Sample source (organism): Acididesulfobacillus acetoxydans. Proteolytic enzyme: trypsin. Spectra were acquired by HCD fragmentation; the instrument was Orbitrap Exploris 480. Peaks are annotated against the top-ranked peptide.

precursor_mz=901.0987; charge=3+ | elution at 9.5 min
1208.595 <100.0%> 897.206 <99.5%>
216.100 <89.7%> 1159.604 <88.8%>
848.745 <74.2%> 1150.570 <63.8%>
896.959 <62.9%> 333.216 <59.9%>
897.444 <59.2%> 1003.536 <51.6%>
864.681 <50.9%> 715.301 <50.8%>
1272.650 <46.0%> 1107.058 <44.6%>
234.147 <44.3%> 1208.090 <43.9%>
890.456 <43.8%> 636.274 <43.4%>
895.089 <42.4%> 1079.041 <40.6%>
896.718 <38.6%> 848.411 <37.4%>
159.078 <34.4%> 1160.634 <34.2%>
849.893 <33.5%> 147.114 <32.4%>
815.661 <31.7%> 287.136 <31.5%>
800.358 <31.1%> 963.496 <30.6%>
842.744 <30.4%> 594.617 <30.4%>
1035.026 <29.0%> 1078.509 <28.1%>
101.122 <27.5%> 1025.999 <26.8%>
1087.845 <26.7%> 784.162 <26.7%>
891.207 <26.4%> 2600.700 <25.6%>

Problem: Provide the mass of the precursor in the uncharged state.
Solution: That works out to 2700.274 Da: (m/z − 1.00728) × 3.

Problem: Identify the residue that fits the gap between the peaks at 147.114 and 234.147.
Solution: The match is serine (S): gap 87.033, residue mass 87.032.

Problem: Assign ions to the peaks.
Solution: y(1) +K at 147.114, y(2) +S at 234.147, y(3) +V at 333.216, y(9) at 1003.536, y(11) +GV at 1159.604, y(21)++ at 1035.026, y(23)++ +GS at 1107.058, y(24)++ +S at 1150.570, y(25)++ +D at 1208.090, y(27)+++ +GA at 848.411, b(2) +SA at 159.078, b(3) +G at 216.100, b(4) +A at 287.136, b(15)++ at 636.274, b(17)++ +SA at 715.301, b(19)++ +LG at 800.358, b(20)++ +V at 849.893, prec-H2O+++ at 895.089, y(27)+++ isotope at 848.745, y(25)++ isotope at 1208.595

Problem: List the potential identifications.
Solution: SAGADSGSGSGKDGHSALGVNTQNNVVSK - 99%